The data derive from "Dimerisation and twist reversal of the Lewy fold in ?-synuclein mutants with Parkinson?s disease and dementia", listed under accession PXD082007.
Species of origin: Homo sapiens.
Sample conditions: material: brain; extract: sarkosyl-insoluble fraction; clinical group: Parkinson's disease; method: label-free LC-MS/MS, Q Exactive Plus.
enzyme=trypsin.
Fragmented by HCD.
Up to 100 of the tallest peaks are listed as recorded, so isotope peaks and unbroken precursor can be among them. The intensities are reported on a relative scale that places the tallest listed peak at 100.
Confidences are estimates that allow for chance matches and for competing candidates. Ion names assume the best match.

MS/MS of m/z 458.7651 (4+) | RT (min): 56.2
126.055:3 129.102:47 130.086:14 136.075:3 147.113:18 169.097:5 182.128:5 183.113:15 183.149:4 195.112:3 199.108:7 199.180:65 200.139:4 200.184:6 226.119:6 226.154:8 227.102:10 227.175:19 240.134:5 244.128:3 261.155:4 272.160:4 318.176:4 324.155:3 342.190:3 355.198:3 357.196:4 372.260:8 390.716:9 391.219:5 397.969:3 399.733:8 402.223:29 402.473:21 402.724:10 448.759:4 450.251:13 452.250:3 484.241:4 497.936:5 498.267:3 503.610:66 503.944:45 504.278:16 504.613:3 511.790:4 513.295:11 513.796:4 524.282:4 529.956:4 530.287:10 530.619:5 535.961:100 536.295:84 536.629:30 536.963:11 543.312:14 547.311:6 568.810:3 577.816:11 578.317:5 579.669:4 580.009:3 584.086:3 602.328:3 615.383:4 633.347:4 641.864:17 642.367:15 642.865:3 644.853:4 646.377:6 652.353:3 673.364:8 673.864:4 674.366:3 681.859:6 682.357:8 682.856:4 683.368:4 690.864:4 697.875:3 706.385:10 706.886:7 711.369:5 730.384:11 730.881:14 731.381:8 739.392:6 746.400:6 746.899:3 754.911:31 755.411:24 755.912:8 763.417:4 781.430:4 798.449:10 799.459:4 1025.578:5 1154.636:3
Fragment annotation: 147.11 = y1 +K, 261.16 = y2 +N, 318.18 = y3 +G, 798.45 = y7, 399.73 = y7^2, 1025.58 = y10 +GGL, 513.30 = y10^2, 1154.64 = y11 +E, 577.82 = y11^2, 641.86 = y12^2 +K, 706.39 = y13^2 +E, 754.91 = y14^2 +P, 503.61 = y14^3, 535.96 = y15^3 +P, 402.22 = y15^4, 227.18 = b2 +IL, 129.10 = y1-18, 130.09 = y1-17, 244.13 = y2-17, 781.43 = y7-17, 568.81 = y11-18^2, 633.35 = y12-17^2, 697.88 = y13-17^2, 746.40 = y14-17^2, 452.25 = b9-18^2, 199.18 = a2, 195.11 = int. PP, 199.11 = int. PE-28, 227.10 = int. PE, 324.16 = int. PPE, 355.20 = int. PEK, 484.24 = int. PEKE, 652.35 = int. PRQVGN, 200.18 = a2 iso1, 402.47 = y15^4 iso1, 402.72 = y15^4 iso2, 503.94 = y14^3 iso1, 504.28 = y14^3 iso2, 504.61 = y14^3 iso3, 513.80 = y10^2 iso1, 536.30 = y15^3 iso1, 536.63 = y15^3 iso2, 536.96 = y15^3 iso3, 578.32 = y11^2 iso1, 642.37 = y12^2 iso1, 642.87 = y12^2 iso2, 706.89 = y13^2 iso1, 746.90 = y14-17^2 iso1, 755.41 = y14^2 iso1, 755.91 = y14^2 iso2, 799.46 = y7 iso1
Best hit: ILPPEKEGGLPRQVGNK
Estimated probability: 99%
Close rivals: -
PTMs: none
Formula: C81H138N24O24
Monoisotopic mass: 1831.0316 Da
Explained intensity: 75%
Bond coverage: 10 of 16
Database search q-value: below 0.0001
Protein: Plasma membrane calcium-transporting ATPase 4 (ATP2B4, P23634)
Organism: Homo sapiens